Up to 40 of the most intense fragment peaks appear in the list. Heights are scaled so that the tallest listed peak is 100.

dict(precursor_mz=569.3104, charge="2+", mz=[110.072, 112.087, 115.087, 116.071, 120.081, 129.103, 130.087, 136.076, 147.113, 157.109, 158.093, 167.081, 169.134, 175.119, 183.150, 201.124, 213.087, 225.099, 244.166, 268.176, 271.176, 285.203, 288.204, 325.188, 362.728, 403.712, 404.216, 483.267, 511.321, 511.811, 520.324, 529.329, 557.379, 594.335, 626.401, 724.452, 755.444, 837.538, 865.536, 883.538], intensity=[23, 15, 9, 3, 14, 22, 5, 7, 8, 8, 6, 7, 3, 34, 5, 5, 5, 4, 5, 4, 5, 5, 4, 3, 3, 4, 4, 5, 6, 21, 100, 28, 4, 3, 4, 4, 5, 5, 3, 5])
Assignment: RKES[Phospho]LGVLR [99%]
Elemental formula: C45H85N16O16P | Precursor error: -0.4 ppm | Matched intensity: 50% | Neutral mass: 1136.606 Da
Annotation: 520.324 precursor-H3PO4 2+, 175.119 y1, 112.087 immonium R-NH3, 157.109 y1-H2O, 158.093 y1-NH3, 883.538 y8-H3PO4, 755.444 y7-H3PO4, 271.176 y2-NH3, 483.267 b4-H3PO4, 285.203 b2, 268.176 b2-NH3, 557.379 y5, 288.204 y2, 626.401 y6-H3PO4, 865.536 b8-H3PO4

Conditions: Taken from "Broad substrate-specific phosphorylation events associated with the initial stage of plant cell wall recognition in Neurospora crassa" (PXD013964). Species sampled: Neurospora crassa. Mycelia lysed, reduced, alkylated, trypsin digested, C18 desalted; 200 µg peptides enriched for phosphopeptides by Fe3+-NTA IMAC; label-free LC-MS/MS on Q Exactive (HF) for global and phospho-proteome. The sample: strain: FGSC 2489; genotype: wild type; medium: Vogel's salts, pre-grown on 2% sucrose; treatment: cellobiose; dose: 0.5%; time: 2 minute; extract: IMAC phosphopeptide enrichment.